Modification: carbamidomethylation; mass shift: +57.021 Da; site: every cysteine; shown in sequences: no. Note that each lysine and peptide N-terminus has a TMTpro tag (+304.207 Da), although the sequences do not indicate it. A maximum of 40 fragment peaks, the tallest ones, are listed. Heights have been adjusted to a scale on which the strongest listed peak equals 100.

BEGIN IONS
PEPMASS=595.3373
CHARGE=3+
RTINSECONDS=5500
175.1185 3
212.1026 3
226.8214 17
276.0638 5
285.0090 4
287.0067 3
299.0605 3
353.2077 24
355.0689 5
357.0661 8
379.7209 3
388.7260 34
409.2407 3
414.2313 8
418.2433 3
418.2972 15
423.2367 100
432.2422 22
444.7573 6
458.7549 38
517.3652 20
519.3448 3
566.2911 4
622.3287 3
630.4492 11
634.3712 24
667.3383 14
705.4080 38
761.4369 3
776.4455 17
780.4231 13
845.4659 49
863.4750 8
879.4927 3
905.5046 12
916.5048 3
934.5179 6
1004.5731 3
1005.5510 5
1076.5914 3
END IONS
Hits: {"LVLCDVLTYVER": "99%"}
Modified residues: only the fixed ones; Formula: C74[13C]7H135N17[15N]2O23S; Calculated mass: 1782.9874 Da; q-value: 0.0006; Measured neutral mass: 1782.990 Da; Residues the ladder does not order: C4-D5, Y9-E11
Annotated peaks: 175.1185 is y1, 566.2911 is y4, 667.3383 is y5, 780.4231 is y6, 879.4927 is y7, 418.2972 is b1, 517.3652 is b2, 630.4492 is b3, 905.5046 is b5, 1004.5731 is b6

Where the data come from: Protease for the digest: trypsin. Instrument: Orbitrap Fusion Lumos.